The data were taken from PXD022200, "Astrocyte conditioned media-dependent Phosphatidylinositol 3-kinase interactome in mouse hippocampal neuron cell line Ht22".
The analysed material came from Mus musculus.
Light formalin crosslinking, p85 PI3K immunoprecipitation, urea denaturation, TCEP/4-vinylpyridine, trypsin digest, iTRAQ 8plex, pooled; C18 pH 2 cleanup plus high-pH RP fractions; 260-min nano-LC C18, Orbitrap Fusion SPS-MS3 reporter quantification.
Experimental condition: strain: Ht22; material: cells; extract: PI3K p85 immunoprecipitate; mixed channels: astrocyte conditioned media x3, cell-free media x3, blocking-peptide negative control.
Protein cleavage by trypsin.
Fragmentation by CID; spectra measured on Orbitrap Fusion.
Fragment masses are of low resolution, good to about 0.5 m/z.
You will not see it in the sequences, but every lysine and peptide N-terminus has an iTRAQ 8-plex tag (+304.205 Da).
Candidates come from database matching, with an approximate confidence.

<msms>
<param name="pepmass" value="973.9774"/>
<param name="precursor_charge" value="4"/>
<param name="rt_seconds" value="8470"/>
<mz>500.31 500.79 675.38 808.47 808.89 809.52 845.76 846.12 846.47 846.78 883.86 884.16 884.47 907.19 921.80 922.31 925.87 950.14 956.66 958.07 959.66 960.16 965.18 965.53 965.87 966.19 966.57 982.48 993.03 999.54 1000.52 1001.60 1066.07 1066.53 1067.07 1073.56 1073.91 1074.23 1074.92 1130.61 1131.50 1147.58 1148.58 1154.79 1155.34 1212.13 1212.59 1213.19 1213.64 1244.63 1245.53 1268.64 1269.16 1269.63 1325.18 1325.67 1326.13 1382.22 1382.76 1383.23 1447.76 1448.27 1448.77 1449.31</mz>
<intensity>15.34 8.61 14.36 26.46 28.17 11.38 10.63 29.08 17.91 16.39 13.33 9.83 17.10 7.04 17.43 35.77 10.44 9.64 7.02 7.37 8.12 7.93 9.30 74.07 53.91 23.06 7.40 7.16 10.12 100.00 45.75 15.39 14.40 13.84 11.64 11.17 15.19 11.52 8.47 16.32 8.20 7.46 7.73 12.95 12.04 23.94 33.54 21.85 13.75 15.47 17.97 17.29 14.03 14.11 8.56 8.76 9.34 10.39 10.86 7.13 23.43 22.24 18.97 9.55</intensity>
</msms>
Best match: ADNNFNKEQQN[Deamidated]AFYEILNMPNLNEEQR
Probability: 0.20
Competing matches: ADNN[Deamidated]FNKEQQNAFYEILNMPNLNEEQR - 0.15; ADN[Deamidated]NFNKEQQNAFYEILNMPNLNEEQR - 0.15; ADNNFN[Deamidated]KEQQNAFYEILNMPNLNEEQR - 0.15
The peaks do not settle the modification site.
Annotated peaks (best match): y8²⁺ at 500.31; y5 at 675.38; y7-H2O at 884.47; y8 at 999.54; y8 13C at 1000.52; b13²⁺ at 1066.07; y9 at 1130.61; y9 13C at 1131.50; b14²⁺ at 1147.58; b15²⁺ at 1212.13; y10 at 1244.63; b16²⁺ at 1268.64; b17²⁺ at 1325.67; b18²⁺ at 1382.22; b19²⁺ at 1447.76